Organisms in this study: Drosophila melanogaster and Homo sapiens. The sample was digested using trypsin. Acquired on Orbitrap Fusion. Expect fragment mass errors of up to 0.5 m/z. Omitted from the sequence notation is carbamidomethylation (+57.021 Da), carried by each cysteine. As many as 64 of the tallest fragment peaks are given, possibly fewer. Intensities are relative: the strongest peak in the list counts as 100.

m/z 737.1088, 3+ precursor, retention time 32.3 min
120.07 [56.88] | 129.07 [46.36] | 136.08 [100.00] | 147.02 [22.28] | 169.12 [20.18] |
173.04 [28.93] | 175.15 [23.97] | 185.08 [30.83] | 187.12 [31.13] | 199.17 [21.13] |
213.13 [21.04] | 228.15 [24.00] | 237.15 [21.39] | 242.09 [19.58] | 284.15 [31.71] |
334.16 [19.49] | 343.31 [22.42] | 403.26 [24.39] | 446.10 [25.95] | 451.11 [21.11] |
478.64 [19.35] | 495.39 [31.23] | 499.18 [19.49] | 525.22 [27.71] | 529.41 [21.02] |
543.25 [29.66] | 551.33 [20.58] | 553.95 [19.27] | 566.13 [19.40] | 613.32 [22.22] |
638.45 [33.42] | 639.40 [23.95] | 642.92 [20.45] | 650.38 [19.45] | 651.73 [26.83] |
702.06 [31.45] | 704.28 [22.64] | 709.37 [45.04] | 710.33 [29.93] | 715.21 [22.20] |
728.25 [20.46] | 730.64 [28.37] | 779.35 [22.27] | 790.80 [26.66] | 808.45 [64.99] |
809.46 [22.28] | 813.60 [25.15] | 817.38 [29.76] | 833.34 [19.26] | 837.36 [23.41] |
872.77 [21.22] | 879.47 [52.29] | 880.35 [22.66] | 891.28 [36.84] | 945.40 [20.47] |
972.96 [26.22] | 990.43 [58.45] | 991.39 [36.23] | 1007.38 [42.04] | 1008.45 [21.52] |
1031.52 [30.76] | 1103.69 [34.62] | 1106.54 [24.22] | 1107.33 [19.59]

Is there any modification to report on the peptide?
None.

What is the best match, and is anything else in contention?
YTSLGKLQVLVQAVALLQHK (99%)

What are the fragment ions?
mz,ion
129.07,y1-H2O
136.08,Y immonium
147.02,y1
237.15,a2
284.15,y2
334.16,b3-H2O
446.10,b8++
525.22,y4
543.25,b10-H2O++
553.95,y10++
638.45,y5
650.38,b6
709.37,y6
808.45,y7
809.46,y7 M+1
879.47,y8
880.35,y8 M+1
891.28,b8
972.96,y18++
990.43,b9
991.39,b9 M+1
1007.38,y9
1008.45,y9 M+1
1103.69,b10
1106.54,y10

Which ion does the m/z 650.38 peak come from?
m/z 650.38 is assigned as b6, that is, the first 6 residues (YTSLGK), charge 1+.